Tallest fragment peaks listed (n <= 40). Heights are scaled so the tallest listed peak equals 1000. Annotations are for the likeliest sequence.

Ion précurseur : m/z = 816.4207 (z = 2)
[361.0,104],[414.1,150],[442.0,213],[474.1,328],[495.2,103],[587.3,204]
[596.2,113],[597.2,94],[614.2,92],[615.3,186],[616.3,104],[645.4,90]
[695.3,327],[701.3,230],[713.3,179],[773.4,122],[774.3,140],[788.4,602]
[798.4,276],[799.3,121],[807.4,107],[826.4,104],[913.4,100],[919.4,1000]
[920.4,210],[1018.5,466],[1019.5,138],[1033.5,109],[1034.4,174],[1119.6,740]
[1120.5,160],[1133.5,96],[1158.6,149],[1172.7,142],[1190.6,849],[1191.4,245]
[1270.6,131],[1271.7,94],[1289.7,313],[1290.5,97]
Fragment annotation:
y4+: 474.1
y5+: 587.3
y6+: 701.3
y7+: 788.4
y8+: 919.4
y9+: 1018.5
y10+: 1119.6
y11+: 1190.6
y12+: 1289.7
y12++: 645.4
b5+: 442.0
b7+: 614.2
b8+: 713.3
b12+: 1158.6
b6-H2O+: 495.2
b7-H2O+: 596.2
b8-H2O+: 695.3
b9-H2O+: 826.4
b10-H2O+: 913.4
a5+: 414.1
parent-H2O++: 807.4
y8+ isotope: 920.4
y9+ isotope: 1019.5
y10+ isotope: 1120.5
y11+ isotope: 1191.4
y12+ isotope: 1290.5
ID: GN(deam)GIVATVMSNLGLER 95%
Formula: C68H118N20O24S | Monoisotopic mass: 1630.8349 Da | Precursor mass error: -4.9 ppm | Matched intensity: 79% | Backbone bonds with an ion: 9 of 15 | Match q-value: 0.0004 | Order taken from the database: G1-I4, G13-R16

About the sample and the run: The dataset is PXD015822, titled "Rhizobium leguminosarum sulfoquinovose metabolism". The specimen is from Rhizobium cf. leguminosarum. For digestion, trypsin was used. Acquired on LTQ Orbitrap Elite with CID. MS2 resolution: low (0.5 m/z tolerance).